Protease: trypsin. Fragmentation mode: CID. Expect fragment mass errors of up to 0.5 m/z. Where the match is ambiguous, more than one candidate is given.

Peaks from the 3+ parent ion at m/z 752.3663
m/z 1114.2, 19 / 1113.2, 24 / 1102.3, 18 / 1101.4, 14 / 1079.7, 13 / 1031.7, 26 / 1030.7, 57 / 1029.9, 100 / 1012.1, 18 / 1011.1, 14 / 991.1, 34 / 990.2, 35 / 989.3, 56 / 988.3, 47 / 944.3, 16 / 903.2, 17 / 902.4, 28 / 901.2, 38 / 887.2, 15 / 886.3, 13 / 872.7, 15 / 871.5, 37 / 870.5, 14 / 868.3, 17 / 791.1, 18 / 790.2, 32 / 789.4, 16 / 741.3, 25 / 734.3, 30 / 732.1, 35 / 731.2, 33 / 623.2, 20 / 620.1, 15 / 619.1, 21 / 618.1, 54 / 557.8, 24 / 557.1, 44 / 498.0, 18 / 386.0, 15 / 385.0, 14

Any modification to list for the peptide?
Nope.

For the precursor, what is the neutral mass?
It comes to 2254.077 Da, via (m/z − 1.00728) × 3.

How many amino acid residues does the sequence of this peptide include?
19 residues.

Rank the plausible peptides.
#1 PVGNFYAFDMPLLYVHDEK 99%

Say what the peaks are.
y6: 790.2
y9 2+: 557.1
y10 2+: 623.2
y13 2+: 789.4
y15 2+: 944.3
y17 2+: 1029.9
y18 2+: 1079.7
y6 13C: 791.1

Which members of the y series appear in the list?
y6, y9, y10, y13, y15, y17 and y18.

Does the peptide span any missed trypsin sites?
None present.

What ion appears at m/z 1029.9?
The peak at m/z 1029.9 comes from y17 2+, that is, the last 17 residues (GNFYAFDMPLLYVHDEK), charge 2+.

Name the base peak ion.
m/z 1029.9: y17 2+, the last 17 residues (GNFYAFDMPLLYVHDEK), charge 2+.